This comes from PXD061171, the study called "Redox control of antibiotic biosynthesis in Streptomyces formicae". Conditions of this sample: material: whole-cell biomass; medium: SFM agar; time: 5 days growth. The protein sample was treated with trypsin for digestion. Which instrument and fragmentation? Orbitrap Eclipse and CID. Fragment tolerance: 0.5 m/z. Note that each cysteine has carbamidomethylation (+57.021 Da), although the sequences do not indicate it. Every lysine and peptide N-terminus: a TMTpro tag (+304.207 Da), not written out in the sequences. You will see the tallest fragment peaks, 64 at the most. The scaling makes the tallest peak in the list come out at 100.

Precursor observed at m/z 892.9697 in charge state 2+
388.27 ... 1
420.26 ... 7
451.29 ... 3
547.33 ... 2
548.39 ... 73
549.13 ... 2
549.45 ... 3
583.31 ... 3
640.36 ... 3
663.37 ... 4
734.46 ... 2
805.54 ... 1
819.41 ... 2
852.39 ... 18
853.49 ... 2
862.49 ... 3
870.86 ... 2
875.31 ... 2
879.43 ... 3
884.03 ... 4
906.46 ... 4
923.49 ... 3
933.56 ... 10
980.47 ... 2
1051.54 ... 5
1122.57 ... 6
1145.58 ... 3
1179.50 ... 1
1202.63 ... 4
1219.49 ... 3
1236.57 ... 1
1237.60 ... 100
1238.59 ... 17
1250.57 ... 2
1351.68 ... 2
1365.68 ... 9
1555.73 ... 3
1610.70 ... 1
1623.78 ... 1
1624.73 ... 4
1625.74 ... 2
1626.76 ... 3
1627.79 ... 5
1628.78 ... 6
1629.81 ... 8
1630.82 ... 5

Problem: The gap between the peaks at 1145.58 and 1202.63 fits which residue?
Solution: The separation is 57.05, consistent with glycine (G) at residue mass 57.02.

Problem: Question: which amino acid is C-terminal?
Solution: Lysine [K].

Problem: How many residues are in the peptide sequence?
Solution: 12 residues long.

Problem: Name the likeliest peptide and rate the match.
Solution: DYGPDAGAADPK
Probability: 99%
Other possibilities: -

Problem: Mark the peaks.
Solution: 420.26 (b1), 451.29 (y1), 548.39 (y2), 583.31 (b2), 640.36 (b3), 663.37 (y3), 734.46 (y4), 805.54 (y5), 852.39 (b5), 853.49 (b5 isotope), 862.49 (y6), 884.03 (p-H2O^2+), 906.46 (b6-NH3), 923.49 (b6), 933.56 (y7), 980.47 (b7), 1051.54 (b8), 1122.57 (b9), 1145.58 (y9), 1202.63 (y10), 1219.49 (b10-H2O), 1237.60 (b10), 1238.59 (b10 isotope), 1365.68 (y11)

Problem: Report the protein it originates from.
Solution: ThuA domain-containing protein (J4032_13745, A0ABY3WM99), residues 304 to 315 (other genes whose proteins hold it: 1).

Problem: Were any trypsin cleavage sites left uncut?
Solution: Missed sites: 0.

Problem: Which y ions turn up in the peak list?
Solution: y1, y2, y3, y4, y5, y6, y7, y9, y10 and y11.

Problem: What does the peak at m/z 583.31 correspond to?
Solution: At m/z 583.31 the ion is b2, which denotes the first 2 residues (DY), charge 1+.